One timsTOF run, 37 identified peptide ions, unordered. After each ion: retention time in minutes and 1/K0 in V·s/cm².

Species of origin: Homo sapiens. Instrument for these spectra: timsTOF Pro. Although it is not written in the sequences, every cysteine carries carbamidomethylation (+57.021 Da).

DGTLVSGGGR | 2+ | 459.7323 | 20.9 min | 0.790
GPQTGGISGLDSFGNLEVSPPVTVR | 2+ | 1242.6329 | 84.5 min | 1.314
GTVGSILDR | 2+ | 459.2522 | 38.8 min | 0.821
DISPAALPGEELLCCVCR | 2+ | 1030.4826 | 87.4 min | 1.187
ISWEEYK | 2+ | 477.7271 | 42.4 min | 0.820
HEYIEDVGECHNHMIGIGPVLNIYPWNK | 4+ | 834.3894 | 78.9 min | 0.999
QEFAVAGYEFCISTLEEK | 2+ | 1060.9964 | 85.9 min | 1.222
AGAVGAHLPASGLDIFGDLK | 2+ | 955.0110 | 79.3 min | 1.240
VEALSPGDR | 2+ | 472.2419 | 24.6 min | 0.805
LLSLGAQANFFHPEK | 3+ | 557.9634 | 65.3 min | 0.882
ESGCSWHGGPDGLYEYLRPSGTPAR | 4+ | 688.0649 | 60.8 min | 0.957
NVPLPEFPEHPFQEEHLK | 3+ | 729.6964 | 63.5 min | 0.942
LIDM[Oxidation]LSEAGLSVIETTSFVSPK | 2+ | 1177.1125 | 97.4 min | 1.313
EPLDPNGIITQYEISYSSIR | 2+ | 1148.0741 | 88.6 min | 1.252
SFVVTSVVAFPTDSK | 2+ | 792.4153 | 75.4 min | 1.138
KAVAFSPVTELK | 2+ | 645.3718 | 44.8 min | 0.973
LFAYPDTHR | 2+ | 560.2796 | 34.6 min | 0.910
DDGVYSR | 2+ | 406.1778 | 15.8 min | 0.775
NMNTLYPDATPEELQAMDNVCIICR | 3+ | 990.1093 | 87.2 min | 1.034
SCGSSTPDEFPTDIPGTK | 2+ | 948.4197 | 54.5 min | 1.106
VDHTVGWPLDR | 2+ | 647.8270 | 47.0 min | 0.947
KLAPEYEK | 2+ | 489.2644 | 16.4 min | 0.847
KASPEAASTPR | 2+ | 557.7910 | 2.6 min | 0.889
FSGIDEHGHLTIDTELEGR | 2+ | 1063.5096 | 55.6 min | 1.193
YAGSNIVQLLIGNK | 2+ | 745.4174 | 86.1 min | 1.024
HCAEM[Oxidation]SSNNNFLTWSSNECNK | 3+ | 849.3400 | 45.7 min | 0.947
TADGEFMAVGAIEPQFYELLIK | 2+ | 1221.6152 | 105.6 min | 1.316
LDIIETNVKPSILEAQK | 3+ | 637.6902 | 64.7 min | 0.867
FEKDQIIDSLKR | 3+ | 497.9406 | 42.4 min | 0.807
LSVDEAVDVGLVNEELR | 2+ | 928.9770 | 79.5 min | 1.138
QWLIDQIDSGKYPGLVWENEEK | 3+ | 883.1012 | 87.6 min | 0.995
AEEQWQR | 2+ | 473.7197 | 17.8 min | 0.800
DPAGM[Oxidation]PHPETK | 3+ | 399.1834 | 13.2 min | 0.768
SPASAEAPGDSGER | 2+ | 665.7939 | 18.8 min | 0.929
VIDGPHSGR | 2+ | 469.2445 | 3.0 min | 0.805
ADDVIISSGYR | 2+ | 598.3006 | 43.9 min | 0.915
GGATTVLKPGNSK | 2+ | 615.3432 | 17.4 min | 0.947